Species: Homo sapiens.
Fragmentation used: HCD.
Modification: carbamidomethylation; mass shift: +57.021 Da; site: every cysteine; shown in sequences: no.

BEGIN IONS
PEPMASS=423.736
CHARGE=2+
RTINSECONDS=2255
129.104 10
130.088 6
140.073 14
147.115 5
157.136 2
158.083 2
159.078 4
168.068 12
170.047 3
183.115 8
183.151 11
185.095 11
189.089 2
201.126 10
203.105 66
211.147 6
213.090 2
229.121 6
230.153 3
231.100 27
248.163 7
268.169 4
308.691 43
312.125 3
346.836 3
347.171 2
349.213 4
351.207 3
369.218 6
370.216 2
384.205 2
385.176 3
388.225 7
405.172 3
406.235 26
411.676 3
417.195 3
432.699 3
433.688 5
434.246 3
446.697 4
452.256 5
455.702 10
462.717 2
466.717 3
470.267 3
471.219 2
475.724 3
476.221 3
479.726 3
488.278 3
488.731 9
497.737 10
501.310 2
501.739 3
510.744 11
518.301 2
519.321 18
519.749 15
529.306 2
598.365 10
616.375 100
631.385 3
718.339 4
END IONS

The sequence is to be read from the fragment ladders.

Charge 2+ and m/z 423.736 put the neutral mass of the precursor at 845.457 Da.

y ladder (C-terminus first), start = water + proton (19.018):
y1 147.115: +128.097 = K
y2 248.163: +101.048 = T
y3 349.213: +101.050 = T
y4 406.235: +57.022 = G
y5 519.321: +113.086 = L/I
y6 616.375: +97.054 = P
The gap from the last y ion to the whole peptide (MH+) is 230.09, which corresponds to possibly E + T, or M + V

The steps fix [230.09]PLGTTK, where a mass stands for residues that they leave open. Mass does not tell L from I, so L stands for either.

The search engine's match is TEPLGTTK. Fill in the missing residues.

Gap 230.09 -> TE (230.090)
Total: 845.449 Da calculated, 845.457 Da from the precursor.

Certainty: high, 99%
Peak labels: 129.104 = y1-H2O | 130.088 = y1-NH3 | 147.115 = y1 | 159.078 = internal-GT | 183.151 = internal-PL-CO | 203.105 = a2 | 211.147 = internal-PL | 213.090 = b2-H2O | 230.153 = y2-H2O | 231.100 = b2 | 248.163 = y2 | 268.169 = internal-PLG | 308.691 = y6++ | 349.213 = y3 | 369.218 = internal-PLGT | 388.225 = y4-H2O | 406.235 = y4 | 470.267 = internal-PLGTT | 501.310 = y5-H2O | 519.321 = y5 | 598.365 = y6-H2O | 616.375 = y6